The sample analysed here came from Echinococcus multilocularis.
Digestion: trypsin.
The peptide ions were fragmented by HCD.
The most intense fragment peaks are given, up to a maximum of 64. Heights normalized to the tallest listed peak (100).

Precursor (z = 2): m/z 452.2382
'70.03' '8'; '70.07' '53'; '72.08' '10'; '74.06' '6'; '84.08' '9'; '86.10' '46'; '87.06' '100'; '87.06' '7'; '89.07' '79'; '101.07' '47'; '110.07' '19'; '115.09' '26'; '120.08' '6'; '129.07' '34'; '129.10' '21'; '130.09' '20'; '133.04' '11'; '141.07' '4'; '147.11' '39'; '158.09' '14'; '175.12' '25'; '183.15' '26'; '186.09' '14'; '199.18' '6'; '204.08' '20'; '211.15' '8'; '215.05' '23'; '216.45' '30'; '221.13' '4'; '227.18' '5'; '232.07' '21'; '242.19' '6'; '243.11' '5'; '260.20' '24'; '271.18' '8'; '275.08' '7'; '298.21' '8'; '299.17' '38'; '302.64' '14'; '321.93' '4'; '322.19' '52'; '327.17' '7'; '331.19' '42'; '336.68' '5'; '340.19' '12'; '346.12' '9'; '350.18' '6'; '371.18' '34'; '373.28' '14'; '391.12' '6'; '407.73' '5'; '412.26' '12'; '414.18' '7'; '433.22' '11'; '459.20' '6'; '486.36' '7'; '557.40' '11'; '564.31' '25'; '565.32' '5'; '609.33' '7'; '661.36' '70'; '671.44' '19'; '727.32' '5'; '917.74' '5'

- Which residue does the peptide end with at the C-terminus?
  R, that is, arginine.

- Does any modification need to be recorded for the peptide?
  No, there is none to report.

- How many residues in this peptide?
  A total of 8 residues.

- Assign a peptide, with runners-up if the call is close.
  1. GANPIEFR | 0.99

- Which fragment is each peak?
  70.07 = imm(P), 86.10 = imm(L/I), 87.06 = imm(N), 101.07 = a2, 120.08 = imm(F), 129.07 = b2, 158.09 = y1-NH3, 175.12 = y1, 243.11 = b3, 322.19 = y2, 331.19 = y5 2+, 340.19 = internal-PIE, 433.22 = y3-H2O, 564.31 = y4, 661.36 = y5
Probably mixed in: AC[Carbamidomethyl]NALLLK/2 at m/z 451.76, with 147.11 = y1, 232.07 = b2, 260.20 = y2, 346.12 = b3, 373.28 = y3, 486.36 = y4, 557.40 = y5, 671.44 = y6